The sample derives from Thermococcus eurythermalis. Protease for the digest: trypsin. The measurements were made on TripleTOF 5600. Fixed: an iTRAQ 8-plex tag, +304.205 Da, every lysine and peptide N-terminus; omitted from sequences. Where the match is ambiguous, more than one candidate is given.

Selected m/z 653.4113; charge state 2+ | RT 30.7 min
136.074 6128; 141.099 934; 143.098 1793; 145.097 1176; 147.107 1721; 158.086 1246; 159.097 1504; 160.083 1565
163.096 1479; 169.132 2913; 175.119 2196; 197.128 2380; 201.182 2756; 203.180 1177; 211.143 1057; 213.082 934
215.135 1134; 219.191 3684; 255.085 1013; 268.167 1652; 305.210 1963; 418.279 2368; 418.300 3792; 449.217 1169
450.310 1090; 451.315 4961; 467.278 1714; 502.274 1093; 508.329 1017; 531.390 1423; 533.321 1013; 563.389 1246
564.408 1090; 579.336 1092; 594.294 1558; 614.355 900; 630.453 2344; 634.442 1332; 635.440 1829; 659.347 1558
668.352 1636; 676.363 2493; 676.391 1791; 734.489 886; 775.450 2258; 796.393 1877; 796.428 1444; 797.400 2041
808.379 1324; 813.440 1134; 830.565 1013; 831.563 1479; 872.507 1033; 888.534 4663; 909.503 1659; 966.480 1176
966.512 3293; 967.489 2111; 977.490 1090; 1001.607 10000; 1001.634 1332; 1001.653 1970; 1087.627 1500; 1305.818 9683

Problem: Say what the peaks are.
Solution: y1 +R (175.119) | y4 +LYQ (579.336) | y5 +P (676.391) | y6 +V (775.450) | y7 +I (888.534) | b1 +L (418.300) | b2 +I (531.390) | b3 +V (630.453) | y3-17 (449.217) | y5-17 (659.347) | imm. Y (136.074)

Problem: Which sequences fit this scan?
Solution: LIVPLYQR 95%

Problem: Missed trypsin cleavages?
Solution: The peptide contains none.

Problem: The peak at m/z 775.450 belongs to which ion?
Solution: The peak at m/z 775.450 is the ion y6, which here means the last 6 residues (VPLYQR), charge 1+.